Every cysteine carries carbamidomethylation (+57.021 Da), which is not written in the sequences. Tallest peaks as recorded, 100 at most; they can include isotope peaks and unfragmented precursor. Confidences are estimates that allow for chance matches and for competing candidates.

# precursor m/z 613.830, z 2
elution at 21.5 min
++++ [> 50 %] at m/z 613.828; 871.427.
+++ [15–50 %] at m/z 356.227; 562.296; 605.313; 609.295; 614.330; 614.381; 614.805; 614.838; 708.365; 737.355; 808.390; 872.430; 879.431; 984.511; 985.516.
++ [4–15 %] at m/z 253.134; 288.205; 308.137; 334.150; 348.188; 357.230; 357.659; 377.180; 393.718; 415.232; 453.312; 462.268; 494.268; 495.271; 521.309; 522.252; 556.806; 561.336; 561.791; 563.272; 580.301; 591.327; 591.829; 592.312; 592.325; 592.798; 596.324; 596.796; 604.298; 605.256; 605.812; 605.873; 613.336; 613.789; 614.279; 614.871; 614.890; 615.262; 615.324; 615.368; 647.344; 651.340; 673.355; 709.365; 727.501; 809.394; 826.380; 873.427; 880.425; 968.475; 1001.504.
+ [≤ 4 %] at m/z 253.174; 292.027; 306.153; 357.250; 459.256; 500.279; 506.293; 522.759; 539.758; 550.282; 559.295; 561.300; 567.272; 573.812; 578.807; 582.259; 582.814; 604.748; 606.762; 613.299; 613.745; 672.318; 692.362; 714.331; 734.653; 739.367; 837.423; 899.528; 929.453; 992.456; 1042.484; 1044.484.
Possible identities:
  NKIYGAYELR (confidence 0.99)
Explained intensity: 46%
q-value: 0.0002
Stretches of unproven order: Y7-E8, L9-R10
Fragment ions: 871.427 y7, 613.828 parent++, 872.430 y7 isotope, 708.365 y6, 614.330 parent++ isotope, 985.516 y8 isotope, 356.227 b3, 984.511 y8, 605.313 parent-NH3++, 562.296 y4-H2O, 605.812 parent-NH3++ isotope, 873.427 y7 2nd isotope, 709.365 y6 isotope, 462.268 int. KIYG, 563.272 y4-NH3, 288.205 y2, 651.340 y5, 647.344 b6, 556.806 y9++, 357.230 b3 isotope, 580.301 y4

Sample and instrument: The biological material was derived from Flavobacterium sp. F52. Conditions of this sample: material: whole cells; medium: minimal A medium with glucose. The digestion used trypsin. Which instrument? Orbitrap Fusion.